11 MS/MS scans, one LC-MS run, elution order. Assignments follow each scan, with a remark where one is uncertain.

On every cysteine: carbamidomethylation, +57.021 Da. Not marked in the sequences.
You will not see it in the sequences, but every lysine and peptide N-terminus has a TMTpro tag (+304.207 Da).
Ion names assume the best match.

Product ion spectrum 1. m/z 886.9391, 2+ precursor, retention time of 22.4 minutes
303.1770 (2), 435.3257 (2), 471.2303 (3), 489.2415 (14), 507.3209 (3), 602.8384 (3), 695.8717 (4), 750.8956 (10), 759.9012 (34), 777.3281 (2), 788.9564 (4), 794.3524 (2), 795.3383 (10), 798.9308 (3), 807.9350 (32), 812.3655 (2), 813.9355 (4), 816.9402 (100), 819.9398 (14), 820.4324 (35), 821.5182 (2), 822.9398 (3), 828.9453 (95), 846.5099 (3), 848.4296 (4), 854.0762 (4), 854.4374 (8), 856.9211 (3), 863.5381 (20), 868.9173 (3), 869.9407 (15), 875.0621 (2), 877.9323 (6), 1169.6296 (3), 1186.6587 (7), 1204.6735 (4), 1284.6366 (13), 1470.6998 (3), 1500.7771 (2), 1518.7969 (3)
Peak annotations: 303.1770 [y3 +AGR] | 489.2415 [y5 +GE] | 846.5099 [b5] | 1284.6366 [b8 +S[Phospho]RD] | 1470.6998 [b10 +GE] | 471.2303 [y5-18] | 1186.6587 [b8-98] | 1500.7771 [b12-98] | 750.8956 [b12-98^2] | 877.9323 [p-18^2]
Interpretation: LSRANS[Phospho]RDGEAGR
Confidence: 0.85

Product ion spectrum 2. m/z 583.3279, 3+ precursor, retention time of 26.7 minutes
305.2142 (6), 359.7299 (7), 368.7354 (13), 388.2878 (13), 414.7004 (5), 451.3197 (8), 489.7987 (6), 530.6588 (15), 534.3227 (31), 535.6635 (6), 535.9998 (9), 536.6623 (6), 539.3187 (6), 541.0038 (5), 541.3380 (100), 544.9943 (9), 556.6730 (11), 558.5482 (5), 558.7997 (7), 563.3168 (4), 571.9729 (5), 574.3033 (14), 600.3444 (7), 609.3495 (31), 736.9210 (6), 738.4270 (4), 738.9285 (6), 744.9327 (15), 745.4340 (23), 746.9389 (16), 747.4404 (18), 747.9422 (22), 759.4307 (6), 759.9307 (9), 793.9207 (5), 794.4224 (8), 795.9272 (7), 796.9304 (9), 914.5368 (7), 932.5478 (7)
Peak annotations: 451.3197 [y1 +K] | 368.7354 [y3^2 +ER] | 489.7987 [y5^2 +IE] | 359.7299 [y3-18^2] | 914.5368 [b5-98] | 600.3444 [b7-98^2] | 305.2142 [intact tag]
Interpretation: RQT[Phospho]IEERK
Confidence: 0.90

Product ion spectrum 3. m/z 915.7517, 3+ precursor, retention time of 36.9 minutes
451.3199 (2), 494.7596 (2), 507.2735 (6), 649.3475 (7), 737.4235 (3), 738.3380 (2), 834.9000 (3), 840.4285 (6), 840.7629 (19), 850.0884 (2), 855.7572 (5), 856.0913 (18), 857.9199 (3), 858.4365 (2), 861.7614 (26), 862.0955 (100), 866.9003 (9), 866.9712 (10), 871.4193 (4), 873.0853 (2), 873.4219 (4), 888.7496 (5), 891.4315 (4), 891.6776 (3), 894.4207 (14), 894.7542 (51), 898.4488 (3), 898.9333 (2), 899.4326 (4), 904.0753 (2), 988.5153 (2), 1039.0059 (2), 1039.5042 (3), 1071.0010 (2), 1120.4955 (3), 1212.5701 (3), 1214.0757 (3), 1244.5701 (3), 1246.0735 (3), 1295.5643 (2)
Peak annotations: 451.3199 [y1 +K] | 507.2735 [b2 +SD] | 1212.5701 [y7-18] | 1071.0010 [y19-98^2] | 988.5153 [b7-98] | 494.7596 [b7-98^2] | 894.4207 [p-64^3]
Interpretation: SDANRAS[Phospho]SGGGGGGLM[Oxidation]EEM[Oxidation]NK
Confidence: 0.55
Could also be: SDANRASS[Phospho]GGGGGGLM[Oxidation]EEM[Oxidation]NK [0.05]

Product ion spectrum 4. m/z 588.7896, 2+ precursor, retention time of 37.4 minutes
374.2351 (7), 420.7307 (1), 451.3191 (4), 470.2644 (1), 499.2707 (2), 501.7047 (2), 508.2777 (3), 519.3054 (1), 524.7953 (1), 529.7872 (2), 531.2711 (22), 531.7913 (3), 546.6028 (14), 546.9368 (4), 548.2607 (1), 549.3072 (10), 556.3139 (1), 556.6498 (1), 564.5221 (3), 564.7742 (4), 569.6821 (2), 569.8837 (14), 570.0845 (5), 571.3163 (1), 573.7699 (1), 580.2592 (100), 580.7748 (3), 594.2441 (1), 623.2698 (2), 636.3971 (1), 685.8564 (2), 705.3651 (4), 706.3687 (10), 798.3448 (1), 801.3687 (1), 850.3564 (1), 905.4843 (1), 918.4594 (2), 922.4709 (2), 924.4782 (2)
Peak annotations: 705.3651 [y6]
Interpretation: S[Phospho]PYNGVR
Confidence: 0.60

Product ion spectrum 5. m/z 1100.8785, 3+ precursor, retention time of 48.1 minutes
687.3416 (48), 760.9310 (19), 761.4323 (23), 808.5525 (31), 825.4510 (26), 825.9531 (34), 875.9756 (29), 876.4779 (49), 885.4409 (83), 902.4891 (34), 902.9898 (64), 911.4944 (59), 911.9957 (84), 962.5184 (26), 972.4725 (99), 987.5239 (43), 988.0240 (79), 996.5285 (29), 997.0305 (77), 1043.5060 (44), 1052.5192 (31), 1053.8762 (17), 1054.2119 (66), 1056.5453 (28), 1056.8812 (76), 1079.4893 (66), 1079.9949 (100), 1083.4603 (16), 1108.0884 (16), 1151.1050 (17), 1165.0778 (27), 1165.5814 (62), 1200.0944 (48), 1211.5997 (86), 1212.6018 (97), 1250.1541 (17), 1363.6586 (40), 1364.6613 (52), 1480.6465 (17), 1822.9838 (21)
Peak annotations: 687.3416 [y6] | 885.4409 [y8 +PT] | 972.4725 [y9 +S] | 1043.5060 [y10 +A] | 1211.5997 [y12 +PA] | 808.5525 [b2 +AK] | 760.9310 [b9^2] | 825.4510 [b10^2 +E] | 875.9756 [b11^2 +T] | 911.4944 [b12^2 +A] | 1165.0778 [b17^2] | 902.4891 [b12-18^2] | 996.5285 [b14-98^2] | 761.4323 [b9^2 isotope] | 825.9531 [b10^2 isotope] | 876.4779 [b11^2 isotope] | 902.9898 [b12-18^2 isotope] | 911.9957 [b12^2 isotope] | 1165.5814 [b17^2 isotope] | 1212.6018 [y12 isotope]
Interpretation: AKPAAQSEEETATS[Phospho]PAASPTPQSAER
Confidence: 0.85
Could also be: AKPAAQSEEETAT[Phospho]SPAASPTPQSAER [0.05]

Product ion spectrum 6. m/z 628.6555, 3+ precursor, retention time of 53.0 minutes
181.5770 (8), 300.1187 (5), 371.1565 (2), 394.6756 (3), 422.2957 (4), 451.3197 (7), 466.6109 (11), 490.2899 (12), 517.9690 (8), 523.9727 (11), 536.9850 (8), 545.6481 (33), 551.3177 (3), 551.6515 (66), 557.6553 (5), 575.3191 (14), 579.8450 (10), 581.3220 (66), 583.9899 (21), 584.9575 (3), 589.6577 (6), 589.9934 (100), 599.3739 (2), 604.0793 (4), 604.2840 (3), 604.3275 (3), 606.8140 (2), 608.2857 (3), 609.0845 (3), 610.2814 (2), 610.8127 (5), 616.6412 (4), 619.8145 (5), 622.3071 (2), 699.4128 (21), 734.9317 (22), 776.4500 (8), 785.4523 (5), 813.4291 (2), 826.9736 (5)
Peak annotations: 422.2957 [b4^2] | 599.3739 [b8^2] | 699.4128 [b10^2 +AE] | 734.9317 [b11^2 +A] | 776.4500 [b12-98^2] | 826.9736 [b13-98^2]
Interpretation: RLIRGPAEAEAT[Phospho]TD
Confidence: 0.50
Could also be: RLIRGPAEAEATT[Phospho]D [0.35]

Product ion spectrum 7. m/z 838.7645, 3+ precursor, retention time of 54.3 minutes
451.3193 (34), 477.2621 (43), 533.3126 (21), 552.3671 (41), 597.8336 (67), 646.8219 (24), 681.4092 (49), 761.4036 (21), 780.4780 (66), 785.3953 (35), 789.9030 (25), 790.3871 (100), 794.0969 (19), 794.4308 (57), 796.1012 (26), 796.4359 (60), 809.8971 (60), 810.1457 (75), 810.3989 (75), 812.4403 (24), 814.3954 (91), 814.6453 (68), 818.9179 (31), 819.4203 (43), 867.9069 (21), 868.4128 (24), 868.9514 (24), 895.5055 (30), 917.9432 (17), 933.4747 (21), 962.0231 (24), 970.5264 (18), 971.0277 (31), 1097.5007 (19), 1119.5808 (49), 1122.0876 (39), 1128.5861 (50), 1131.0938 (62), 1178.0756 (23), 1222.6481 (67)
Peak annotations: 451.3193 [y1 +K] | 552.3671 [y2 +T] | 681.4092 [y3 +E] | 780.4780 [y4 +V] | 895.5055 [y5 +D] | 1222.6481 [y8 +PTE] | 477.2621 [b2 +GD] | 646.8219 [b6^2] | 810.3989 [b9^2 +PTE] | 867.9069 [b10^2 +D] | 970.5264 [y12-98^2] | 533.3126 [b5-98^2] | 597.8336 [b6-98^2] | 761.4036 [b9-98^2] | 818.9179 [b10-98^2] | 819.4203 [b10-98^2 isotope] | 868.4128 [b10^2 isotope] | 971.0277 [y12-98^2 isotope]
Interpretation: GDKSS[Phospho]EPTEDVETK
Confidence: 0.70
Could also be: GDKS[Phospho]SEPTEDVETK [0.25]

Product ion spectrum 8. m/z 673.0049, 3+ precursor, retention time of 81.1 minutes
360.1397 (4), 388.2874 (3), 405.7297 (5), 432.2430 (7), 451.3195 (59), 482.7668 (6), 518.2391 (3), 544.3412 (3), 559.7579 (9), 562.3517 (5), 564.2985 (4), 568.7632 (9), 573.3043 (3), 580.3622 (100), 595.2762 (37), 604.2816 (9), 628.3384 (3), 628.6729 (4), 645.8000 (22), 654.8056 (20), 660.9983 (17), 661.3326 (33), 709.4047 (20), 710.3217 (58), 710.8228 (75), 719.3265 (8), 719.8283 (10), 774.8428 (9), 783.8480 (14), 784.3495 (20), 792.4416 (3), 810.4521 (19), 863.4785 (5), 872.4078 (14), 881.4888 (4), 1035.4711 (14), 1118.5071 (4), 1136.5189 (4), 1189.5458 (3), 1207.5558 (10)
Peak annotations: 451.3195 [y1 +K] | 580.3622 [y2 +E] | 709.4047 [y3 +E] | 810.4521 [y4 +T] | 405.7297 [y4^2] | 881.4888 [y5 +A] | 562.3517 [b3 +GSI] | 792.4416 [b5 +TE] | 1035.4711 [b6 +Y[Phospho]] | 1136.5189 [b7 +T] | 1207.5558 [b8 +A] | 863.4785 [y5-18] | 432.2430 [y5-18^2] | 482.7668 [y6-18^2] | 604.2816 [y7-18^2] | 719.3265 [y9-18^2] | 544.3412 [b3-18] | 1118.5071 [b7-18] | 1189.5458 [b8-18] | 360.1397 [internal TEE] | 719.8283 [y9-18^2 isotope]
Interpretation: GSITEY[Phospho]TATEEK
Confidence: 0.40
Could also be: GSIT[Phospho]EYTATEEK [0.30]; GS[Phospho]ITEYTATEEK [0.25]

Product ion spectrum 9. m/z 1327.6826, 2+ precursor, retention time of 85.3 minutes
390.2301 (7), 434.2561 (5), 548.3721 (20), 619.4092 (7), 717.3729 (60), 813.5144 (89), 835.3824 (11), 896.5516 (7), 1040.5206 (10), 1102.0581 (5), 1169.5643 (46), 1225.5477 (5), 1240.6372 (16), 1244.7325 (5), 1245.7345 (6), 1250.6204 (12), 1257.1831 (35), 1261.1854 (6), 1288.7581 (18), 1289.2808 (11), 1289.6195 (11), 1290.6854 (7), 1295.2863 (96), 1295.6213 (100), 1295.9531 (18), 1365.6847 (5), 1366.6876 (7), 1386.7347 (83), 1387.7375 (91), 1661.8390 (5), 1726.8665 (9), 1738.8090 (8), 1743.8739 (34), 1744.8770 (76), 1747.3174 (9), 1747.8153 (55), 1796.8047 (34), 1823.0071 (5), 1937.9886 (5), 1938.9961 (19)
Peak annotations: 548.3721 [y2 +PK] | 619.4092 [y3 +A] | 813.5144 [y5 +PP] | 1386.7347 [y10] | 1743.8739 [y13 +EEV] | 1937.9886 [y15 +PP] | 434.2561 [b1 +E] | 717.3729 [b4 +GPE] | 1040.5206 [b7 +PPE] | 1169.5643 [b8 +E] | 1365.6847 [b10 +VP] | 896.5516 [y6-98] | 1288.7581 [y10-98] | 1726.8665 [y13-17] | 1102.0581 [y18-18^2] | 1250.6204 [b9-18] | 1366.6876 [b10 isotope] | 1387.7375 [y10 isotope]
Interpretation: EGPEPPEEVPPPTT[Phospho]PPAPK
Confidence: 0.95

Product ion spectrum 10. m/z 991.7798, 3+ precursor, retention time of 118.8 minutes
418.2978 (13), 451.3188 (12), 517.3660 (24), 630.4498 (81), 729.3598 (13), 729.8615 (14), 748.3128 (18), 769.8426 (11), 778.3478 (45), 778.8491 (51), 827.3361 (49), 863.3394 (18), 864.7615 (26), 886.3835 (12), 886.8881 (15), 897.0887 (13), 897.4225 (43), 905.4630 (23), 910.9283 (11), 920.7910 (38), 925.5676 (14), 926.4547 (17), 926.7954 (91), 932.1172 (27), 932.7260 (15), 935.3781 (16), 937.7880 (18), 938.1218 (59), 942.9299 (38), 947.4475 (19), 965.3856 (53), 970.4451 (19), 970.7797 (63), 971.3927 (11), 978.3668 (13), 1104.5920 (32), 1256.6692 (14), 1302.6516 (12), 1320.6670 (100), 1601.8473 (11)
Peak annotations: 748.3128 [y6] | 863.3394 [y7 +D] | 978.3668 [y8 +D] | 827.3361 [y14^2] | 935.3781 [y16^2 +SE] | 418.2978 [b1 +L] | 517.3660 [b2 +V] | 630.4498 [b3 +L] | 1104.5920 [b7] | 1320.6670 [b9 +SE] | 1601.8473 [b12 +PAL] | 778.3478 [y14-98^2] | 886.3835 [y16-98^2] | 925.5676 [b6-64] | 1256.6692 [b9-64] | 1302.6516 [b9-18] | 970.4451 [p-64^3] | 778.8491 [y14-98^2 isotope] | 886.8881 [y16-98^2 isotope] | 970.7797 [p-64^3 isotope]
Interpretation: LVLPM[Oxidation]DDSEPALNS[Phospho]LDDTRHS[Phospho]PA
Confidence: 0.85

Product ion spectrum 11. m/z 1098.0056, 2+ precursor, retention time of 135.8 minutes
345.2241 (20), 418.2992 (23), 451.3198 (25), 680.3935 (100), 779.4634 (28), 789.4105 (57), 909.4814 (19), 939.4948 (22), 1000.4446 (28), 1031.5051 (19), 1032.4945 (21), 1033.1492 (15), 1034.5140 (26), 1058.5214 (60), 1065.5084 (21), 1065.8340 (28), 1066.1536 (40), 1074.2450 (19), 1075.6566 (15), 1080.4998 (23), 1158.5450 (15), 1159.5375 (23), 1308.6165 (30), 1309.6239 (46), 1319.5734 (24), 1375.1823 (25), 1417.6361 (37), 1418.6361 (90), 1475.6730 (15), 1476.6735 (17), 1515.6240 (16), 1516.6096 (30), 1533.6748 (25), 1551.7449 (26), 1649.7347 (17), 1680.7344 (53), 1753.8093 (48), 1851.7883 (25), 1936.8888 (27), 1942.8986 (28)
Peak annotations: 345.2241 [y3 +LGR] | 789.4105 [y7] | 1032.4945 [y9 +QD] | 1515.6240 [y13] | 418.2992 [b1 +L] | 680.3935 [b3 +FD] | 779.4634 [b4 +V] | 939.4948 [b5 +C] | 1158.5450 [y11-98] | 1417.6361 [y13-98] | 1308.6165 [b9-98] | 1309.6239 [b9-98 isotope]
Interpretation: LFDVCGS[Phospho]QDLESDLGR
Confidence: 0.90

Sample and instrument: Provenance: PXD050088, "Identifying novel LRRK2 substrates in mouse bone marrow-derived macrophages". Source organism: Mus musculus. Cells lysed in urea buffer, reduced, alkylated, digested with LysC and trypsin, TMTpro 16-plex labelled and pooled. Phosphopeptides enriched by sequential metal oxide affinity chromatography (SMOAC), basic reversed-phase fractionated, analysed on an Orbitrap Eclipse with HCD MS2 or SPS MS3. Recorded for this sample: material: bone marrow-derived macrophages. The peptides come from proteins digested with trypsin. Fragment spectra were generated by CID and measured on Orbitrap Eclipse.